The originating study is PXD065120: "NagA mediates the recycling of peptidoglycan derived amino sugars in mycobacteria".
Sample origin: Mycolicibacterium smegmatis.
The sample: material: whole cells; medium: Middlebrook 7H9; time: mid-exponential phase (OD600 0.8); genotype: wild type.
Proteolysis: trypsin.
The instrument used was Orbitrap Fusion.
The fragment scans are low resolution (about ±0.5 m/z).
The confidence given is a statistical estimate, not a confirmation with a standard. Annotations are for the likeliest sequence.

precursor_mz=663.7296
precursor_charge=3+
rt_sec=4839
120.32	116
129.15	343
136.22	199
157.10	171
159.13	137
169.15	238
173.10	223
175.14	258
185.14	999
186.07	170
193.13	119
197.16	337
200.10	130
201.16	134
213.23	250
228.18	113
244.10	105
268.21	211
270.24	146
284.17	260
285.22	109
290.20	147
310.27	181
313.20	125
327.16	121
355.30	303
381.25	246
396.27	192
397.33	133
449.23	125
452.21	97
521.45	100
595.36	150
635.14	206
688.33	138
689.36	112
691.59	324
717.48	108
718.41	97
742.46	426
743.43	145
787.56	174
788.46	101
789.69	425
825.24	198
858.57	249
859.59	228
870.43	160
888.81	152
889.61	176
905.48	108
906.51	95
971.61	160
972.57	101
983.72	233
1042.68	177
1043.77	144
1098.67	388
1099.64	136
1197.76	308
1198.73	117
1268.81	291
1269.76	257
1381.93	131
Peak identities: y(1)+ 175.14; y(6)+ 742.46; y(7)+ 870.43; y(8)+ 983.72; y(9)+ 1098.67; y(10)+ 1197.76; y(11)+ 1268.81; y(11)++ 635.14; y(12)+ 1381.93; y(12)++ 691.59; y(14)++ 789.69; y(15)++ 825.24; b(2)+ 213.23; b(3)+ 270.24; a(2)+ 185.14; y(6)+ isotope 743.43; y(9)+ isotope 1099.64; y(10)+ isotope 1198.73; y(11)+ isotope 1269.76
Proposed sequence: LVGAAPVIAVDIKPEVLER
Confidence: confident
Calculated monoisotopic mass: 1988.1670 Da
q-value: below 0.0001
From protein: Dehydrogenase (MSMEG_5287, A0R2Z4)
Observed mass: 1988.167 Da